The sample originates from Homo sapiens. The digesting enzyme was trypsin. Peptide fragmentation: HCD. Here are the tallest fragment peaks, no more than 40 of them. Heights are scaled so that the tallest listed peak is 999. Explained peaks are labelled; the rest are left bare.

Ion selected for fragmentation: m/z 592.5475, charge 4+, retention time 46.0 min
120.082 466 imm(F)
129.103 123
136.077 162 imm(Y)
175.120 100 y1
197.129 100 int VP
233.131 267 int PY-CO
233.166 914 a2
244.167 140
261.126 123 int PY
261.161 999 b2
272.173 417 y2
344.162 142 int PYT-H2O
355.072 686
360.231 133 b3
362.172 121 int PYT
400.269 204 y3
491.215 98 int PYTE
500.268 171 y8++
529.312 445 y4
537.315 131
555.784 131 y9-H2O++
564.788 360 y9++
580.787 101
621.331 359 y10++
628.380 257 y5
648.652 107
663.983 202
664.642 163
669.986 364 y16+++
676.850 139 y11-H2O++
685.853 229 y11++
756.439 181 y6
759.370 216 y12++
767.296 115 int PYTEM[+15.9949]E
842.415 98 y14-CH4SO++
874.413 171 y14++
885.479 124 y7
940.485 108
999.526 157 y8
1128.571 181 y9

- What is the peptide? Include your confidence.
  LFVPYTEM[+15.9949]EIENEQVEKPR
Est. probability: 99%

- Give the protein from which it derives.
  Rab proteins geranylgeranyltransferase component A 1 (CHM, P24386), residues 527 to 545.

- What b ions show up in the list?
  b2 and b3.

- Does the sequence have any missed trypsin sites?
  Missed cleavages: none.